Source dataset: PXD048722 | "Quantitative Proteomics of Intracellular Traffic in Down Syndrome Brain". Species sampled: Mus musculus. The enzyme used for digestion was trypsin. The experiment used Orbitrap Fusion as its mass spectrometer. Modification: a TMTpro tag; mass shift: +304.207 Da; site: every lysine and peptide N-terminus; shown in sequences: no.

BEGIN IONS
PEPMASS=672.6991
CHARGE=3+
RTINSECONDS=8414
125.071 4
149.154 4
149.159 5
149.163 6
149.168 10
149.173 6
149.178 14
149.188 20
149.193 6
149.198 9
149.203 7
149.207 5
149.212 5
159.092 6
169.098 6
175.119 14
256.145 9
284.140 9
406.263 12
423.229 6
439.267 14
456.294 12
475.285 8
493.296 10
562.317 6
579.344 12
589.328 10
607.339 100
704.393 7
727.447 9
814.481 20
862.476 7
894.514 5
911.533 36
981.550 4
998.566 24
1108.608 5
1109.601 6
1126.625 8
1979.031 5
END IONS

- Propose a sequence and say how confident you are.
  {"TSNPWQSPSGTLPALR": "99%"}

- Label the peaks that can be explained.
  imm(W) (159.092), int. PA (169.098), y1 (175.119), int. PW-28 (256.145), int. PW (284.140), b1 (406.263), y4-17 (439.267), y4 (456.294), b2-18 (475.285), b2 (493.296), a3 (579.344), b3-18 (589.328), b3 (607.339), b4 (704.393), y7 (727.447), y8 (814.481), y9-17 (894.514), y9 (911.533), y10 (998.566), y11-18 (1108.608), y11-17 (1109.601), y11 (1126.625)

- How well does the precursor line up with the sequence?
  Error in ppm: -0.3 (calculated m/z 672.6993).

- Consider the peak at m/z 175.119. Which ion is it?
  m/z: 175.119 | Ion: y1 | Description: the last residue (R), charge 1+

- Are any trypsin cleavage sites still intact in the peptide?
  The peptide contains none.

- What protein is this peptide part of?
  Metaxin-1 (Mtx1, P47802), residues 42 to 57.